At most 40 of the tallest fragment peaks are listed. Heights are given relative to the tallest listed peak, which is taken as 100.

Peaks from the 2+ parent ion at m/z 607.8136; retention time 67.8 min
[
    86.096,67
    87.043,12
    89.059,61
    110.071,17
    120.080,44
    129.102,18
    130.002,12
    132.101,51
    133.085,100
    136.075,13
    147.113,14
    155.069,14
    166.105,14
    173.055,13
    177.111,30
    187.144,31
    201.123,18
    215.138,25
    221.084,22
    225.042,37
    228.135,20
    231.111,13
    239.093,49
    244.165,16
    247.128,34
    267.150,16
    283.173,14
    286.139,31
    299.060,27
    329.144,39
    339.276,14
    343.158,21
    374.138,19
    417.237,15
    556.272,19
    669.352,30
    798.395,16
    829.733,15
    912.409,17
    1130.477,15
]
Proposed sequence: VNDINLEIGDL (very strong, 99%)
Molecular formula: C52H87N13O20
Precursor mass error: -5.3 ppm
Share of listed intensity explained: 31%
Backbone bonds with an ion: 6 of 10
Observed mass: 1213.613 Da
Residues the ladder does not order: V1-D3, I4-N5, I8-G9
Explained peaks:
mz,ion
86.096,Imm-L/I
132.101,y1
247.128,y2
286.139,y3-H2O
329.144,b3
343.158,NDI internal
417.237,y4
556.272,b5
669.352,b6
798.395,b7

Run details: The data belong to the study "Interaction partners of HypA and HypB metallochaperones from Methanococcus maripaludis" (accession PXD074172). Sampled organism(s): Methanococcus maripaludis. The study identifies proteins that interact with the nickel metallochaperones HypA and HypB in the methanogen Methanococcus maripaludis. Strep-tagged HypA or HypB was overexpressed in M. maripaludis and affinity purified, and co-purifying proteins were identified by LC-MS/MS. Experimental condition: material: Strep-Tactin affinity-purified protein complexes. The peptides result from digestion with trypsin. Analysis was carried out on Orbitrap Fusion Lumos.